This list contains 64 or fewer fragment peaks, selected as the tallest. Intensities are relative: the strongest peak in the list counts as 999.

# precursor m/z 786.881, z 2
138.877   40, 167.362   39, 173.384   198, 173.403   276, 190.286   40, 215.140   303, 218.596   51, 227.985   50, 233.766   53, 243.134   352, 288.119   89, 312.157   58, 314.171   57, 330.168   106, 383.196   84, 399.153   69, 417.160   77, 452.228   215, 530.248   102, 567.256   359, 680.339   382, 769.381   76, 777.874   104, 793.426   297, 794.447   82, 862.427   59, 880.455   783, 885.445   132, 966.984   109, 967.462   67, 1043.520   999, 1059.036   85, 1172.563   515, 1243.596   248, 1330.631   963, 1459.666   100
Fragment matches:
y3 +YNR	452.228
y4 +D	567.256
y5 +I	680.339
y6 +L	793.426
y7 +S	880.455
y8 +Y	1043.520
y9 +E	1172.563
y10 +A	1243.596
y11 +S	1330.631
y12 +E	1459.666
b2 +IE	243.134
b3 +S	330.168
b5 +AE	530.248
b3-H2O	312.157
b4-H2O	383.196
a2	215.140
precursor-H2O++	777.874
internal ESA	288.119
internal ESAE	417.160
Likeliest peptide: IESAEYSLIDYNR - confident
Elemental formula: C69H105N17O25 | Intensity explained: 81% | Bond coverage: 10 of 12 | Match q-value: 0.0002 | Residues the ladder does not order: Y11-R13

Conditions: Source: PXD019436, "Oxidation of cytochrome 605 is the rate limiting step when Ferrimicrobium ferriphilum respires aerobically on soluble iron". Sample: Ferrimicrobium acidiphilum DSM 19497. Conditions of this sample: run type: fraction series; strain: DSM 19497; material: cells; fraction: basic reverse phase fraction 07. Enzyme: trypsin. Recorded with HCD fragmentation (instrument: Orbitrap Fusion).